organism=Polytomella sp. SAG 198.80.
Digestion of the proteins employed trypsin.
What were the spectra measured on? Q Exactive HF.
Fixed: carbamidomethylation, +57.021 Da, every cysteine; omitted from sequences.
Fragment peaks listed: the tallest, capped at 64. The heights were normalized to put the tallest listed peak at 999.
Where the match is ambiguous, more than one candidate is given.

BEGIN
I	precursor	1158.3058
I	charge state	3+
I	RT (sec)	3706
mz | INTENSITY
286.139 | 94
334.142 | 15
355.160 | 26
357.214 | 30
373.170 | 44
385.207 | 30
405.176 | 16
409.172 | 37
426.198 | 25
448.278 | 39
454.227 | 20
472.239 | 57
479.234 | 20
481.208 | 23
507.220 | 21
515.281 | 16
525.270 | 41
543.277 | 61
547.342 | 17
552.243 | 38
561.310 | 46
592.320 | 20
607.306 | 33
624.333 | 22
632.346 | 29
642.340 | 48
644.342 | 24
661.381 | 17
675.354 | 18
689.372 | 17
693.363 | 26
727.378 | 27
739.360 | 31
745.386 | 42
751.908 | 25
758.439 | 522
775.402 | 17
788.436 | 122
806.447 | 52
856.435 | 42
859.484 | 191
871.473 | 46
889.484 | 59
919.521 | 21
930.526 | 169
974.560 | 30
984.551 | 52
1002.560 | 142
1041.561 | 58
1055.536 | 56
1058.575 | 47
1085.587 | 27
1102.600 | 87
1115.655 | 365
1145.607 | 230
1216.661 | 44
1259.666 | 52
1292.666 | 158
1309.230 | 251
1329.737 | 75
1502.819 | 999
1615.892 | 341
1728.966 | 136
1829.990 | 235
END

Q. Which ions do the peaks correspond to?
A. y14 at 1502.819; y7 at 758.439; y15 at 1615.892; y26++ at 1309.230; y17 at 1829.990; y11 at 1145.607; y8 at 859.484; y9 at 930.526; y12 at 1292.666; y16 at 1728.966; b3 at 286.139; b6 at 543.277; y10-NH3 at 1041.561; b5 at 472.239; y19-H2O++ at 984.551; b7 at 642.340; y10 at 1058.575; int(PVIGGH) at 561.310; int(DVSA) at 373.170; b9 at 856.435; b6-H2O at 525.270; y4 at 448.278; b8-H2O at 739.360; b4 at 385.207; a4 at 357.214; y14++ at 751.908; b7-H2O at 624.333; b5-H2O at 454.227; y5 at 547.342; y6 at 661.381; a6 at 515.281

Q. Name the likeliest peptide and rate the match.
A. GLDVSAVDVPVIGGHAGVTILPLFSQATPNVTLSK
Chance of being right: 0.99